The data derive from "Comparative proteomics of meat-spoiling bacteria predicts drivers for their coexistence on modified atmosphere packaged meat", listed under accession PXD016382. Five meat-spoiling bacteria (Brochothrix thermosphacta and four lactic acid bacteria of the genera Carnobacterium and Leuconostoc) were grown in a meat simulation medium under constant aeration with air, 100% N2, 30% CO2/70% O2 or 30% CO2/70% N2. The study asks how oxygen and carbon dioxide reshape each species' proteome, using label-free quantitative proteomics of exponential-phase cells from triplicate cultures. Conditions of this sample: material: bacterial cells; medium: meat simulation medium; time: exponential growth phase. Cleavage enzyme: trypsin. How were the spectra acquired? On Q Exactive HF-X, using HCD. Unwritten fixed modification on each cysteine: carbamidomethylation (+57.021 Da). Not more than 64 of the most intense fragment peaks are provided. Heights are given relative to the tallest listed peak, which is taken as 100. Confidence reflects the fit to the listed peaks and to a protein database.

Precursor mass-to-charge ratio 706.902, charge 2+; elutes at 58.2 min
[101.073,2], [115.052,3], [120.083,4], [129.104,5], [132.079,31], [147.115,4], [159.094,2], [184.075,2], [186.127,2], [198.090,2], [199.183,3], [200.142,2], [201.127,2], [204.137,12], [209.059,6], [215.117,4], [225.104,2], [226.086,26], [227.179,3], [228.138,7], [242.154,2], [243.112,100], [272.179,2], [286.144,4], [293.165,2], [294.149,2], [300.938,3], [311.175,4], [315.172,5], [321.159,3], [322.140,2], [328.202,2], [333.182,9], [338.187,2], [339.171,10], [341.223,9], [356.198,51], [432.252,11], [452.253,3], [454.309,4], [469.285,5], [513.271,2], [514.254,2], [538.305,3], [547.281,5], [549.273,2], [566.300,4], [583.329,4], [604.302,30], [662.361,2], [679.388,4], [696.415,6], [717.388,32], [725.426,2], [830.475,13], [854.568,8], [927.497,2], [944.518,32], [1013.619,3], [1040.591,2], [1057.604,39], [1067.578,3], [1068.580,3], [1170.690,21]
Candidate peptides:
#1 NQILNIIGDVEGK	very strong, 99%
Modifications: none; Formula: C61H105N17O21; Calculated mass: 1411.7671 Da; Bonds covered: 11 of 12; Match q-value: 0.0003; Protein match: Putative ribose-phosphate pyrophosphokinase (prs, A0A2X0S8N4); Stretches of unproven order: N1-Q2
Assignments: 147.115 is y1; 204.137 is y2; 333.182 is y3; 432.252 is y4; 547.281 is y5; 604.302 is y6; 717.388 is y7; 830.475 is y8; 944.518 is y9; 1057.604 is y10; 1170.690 is y11; 243.112 is b2; 356.198 is b3; 469.285 is b4; 583.329 is b5; 696.415 is b6; 129.104 is y1-H2O; 186.127 is y2-H2O; 315.172 is y3-H2O; 927.497 is y9-NH3; 225.104 is b2-H2O; 226.086 is b2-NH3; 338.187 is b3-H2O; 339.171 is b3-NH3; 452.253 is b4-NH3; 566.300 is b5-NH3; 679.388 is b6-NH3; 215.117 is a2; 328.202 is a3; 199.183 is int IL-CO; 200.142 is int LN-CO; 227.179 is int IL; 228.138 is int LN; 242.154 is int QI; 286.144 is int IGD; 341.223 is int ILN; 454.309 is int ILNI; 101.073 is immonium Q